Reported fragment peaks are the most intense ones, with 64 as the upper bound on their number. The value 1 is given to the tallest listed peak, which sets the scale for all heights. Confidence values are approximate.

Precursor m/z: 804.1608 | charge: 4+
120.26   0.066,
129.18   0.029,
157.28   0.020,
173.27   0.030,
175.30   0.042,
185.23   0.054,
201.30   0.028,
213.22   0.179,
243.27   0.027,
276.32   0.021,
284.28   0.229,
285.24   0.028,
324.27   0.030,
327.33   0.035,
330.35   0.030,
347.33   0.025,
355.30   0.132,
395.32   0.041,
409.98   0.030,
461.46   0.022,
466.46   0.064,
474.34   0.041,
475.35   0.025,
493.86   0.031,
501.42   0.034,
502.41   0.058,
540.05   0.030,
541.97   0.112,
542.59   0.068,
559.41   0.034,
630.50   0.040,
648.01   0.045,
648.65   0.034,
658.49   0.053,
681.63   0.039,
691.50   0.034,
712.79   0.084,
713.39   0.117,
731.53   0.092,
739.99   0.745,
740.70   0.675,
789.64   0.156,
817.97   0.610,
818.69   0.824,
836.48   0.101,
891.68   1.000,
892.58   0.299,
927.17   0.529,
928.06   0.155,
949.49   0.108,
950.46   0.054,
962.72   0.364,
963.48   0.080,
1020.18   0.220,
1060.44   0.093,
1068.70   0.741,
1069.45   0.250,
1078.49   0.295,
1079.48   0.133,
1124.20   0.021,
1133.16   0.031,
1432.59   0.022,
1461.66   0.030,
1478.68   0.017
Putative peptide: VGDKTTFSLEPDAAFGVPSPDLIQYFSRR (confidence 99%)
Modifications: none
Chemical formula: C146H221N37O45
Calculated mass: 3212.6142 Da
Mass error: -0.0 ppm
Share of listed intensity explained: 59%
Measured neutral mass: 3212.614 Da
Peaks accounted for: 891.68 y15++ | 739.99 y12++ | 1068.70 y19++ | 817.97 y14++ | 927.17 y16++ | 962.72 y17++ | 1078.49 b10 | 1020.18 y18++ or y27+++ | 789.64 y13++ | 1079.48 b10 isotope | 541.97 y8++ | 949.49 b9 | 836.48 b8 | 1060.44 b10-H2O | 712.79 y19+++ | 120.26 imm(F) | 950.46 b9 isotope | 648.01 y10++ | 175.30 y1 | 691.50 y11++ | 501.42 b5 | 1133.16 y20++ | 1461.66 y12-NH3 | 129.18 a2 | 1432.59 b14 | 1124.20 y20-H2O++ | 1478.68 y12

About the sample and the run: Proteins were subjected to digestion with trypsin. Fragmentation: HCD; instrument: Orbitrap Fusion. Fragment m/z values are accurate only to about 0.5.